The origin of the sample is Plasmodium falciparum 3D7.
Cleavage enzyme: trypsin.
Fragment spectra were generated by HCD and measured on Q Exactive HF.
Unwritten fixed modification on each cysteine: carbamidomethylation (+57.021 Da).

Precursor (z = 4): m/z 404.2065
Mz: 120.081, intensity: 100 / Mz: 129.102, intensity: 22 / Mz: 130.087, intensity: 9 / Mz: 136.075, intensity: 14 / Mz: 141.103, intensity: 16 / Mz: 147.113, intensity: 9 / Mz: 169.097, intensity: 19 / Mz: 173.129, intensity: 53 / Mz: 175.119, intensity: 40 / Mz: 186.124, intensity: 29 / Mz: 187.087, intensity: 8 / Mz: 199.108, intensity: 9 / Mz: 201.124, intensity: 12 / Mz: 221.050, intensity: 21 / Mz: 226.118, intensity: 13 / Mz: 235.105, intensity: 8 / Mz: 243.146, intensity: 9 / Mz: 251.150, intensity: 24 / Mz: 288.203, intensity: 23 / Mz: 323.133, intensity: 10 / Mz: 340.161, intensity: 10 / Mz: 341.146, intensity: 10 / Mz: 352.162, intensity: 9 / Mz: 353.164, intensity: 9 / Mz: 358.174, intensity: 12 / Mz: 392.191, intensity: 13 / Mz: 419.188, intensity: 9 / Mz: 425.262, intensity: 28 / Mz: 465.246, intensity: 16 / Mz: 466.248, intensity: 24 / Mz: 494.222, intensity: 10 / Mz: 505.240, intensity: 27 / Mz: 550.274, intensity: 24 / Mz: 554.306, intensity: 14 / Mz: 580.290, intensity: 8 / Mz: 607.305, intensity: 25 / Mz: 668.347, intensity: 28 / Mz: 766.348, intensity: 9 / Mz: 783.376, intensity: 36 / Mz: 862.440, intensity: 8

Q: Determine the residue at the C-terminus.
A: Arginine (R)

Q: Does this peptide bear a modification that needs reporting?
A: Modifications to report: none.

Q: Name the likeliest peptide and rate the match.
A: NKDFLNVDNEHIR
Estimated confidence: 0.99

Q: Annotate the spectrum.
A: y(1) = 175.12, y(2) = 288.20, y(3) = 425.26, y(4) = 554.31, y(5) = 668.35, y(6) = 783.38, y(6)++ = 392.19, b(2) = 243.15, b(3) = 358.17, b(4) = 505.24, y(6)-NH3 = 766.35, b(2)-NH3 = 226.12, b(3)-H2O = 340.16, b(3)-NH3 = 341.15, internal HI = 251.15, imm. F = 120.08